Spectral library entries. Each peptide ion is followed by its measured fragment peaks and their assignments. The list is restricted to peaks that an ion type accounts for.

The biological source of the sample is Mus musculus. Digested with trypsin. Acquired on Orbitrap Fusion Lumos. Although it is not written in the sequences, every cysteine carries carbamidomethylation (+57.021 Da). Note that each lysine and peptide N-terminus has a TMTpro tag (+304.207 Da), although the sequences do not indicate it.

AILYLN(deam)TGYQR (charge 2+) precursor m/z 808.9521
136.0753 | 152 [immonium Y]
158.0920 | 34 [y1-NH3]
175.1185 | 164 [y1]
193.0967 | 28 [GY-CO internal]
221.0918 | 18 [GY internal]
227.1748 | 20 [IL internal]
249.1589 | 26 [LY-CO internal]
277.1541 | 20 [LY internal]
286.1503 | 86 [y2-NH3]
292.1287 | 45 [YQ internal]
303.1770 | 34 [y2]
305.2137 | 76 [intact tag]
322.1392 | 19 [TGY internal]
348.2560 | 68 [a1]
376.2507 | 257 [b1]
390.2375 | 22 [ILY internal]
449.2131 | 38 [y3-NH3]
450.1966 | 18 [TGYQ internal]
461.3397 | 22 [a2]
489.3346 | 136 [b2]
506.2346 | 21 [y4-NH3]
523.2610 | 51 [y4]
602.4184 | 128 [b3]
606.2980 | 43 [y5-H2O]
607.2818 | 64 [y5-NH3]
624.3085 | 1000 [y5]
721.3245 | 27 [y6-H2O]
722.3077 | 54 [y6-NH3]
737.4850 | 17 [a4]
739.3351 | 172 [y6]
765.4811 | 82 [b4]
852.4193 | 23 [y7]
878.5649 | 23 [b5]
993.5895 | 19 [b6]
1015.4802 | 22 [y8]
1128.5635 | 23 [y9]
1241.6503 | 20 [y10]
Confidence: very high, 99%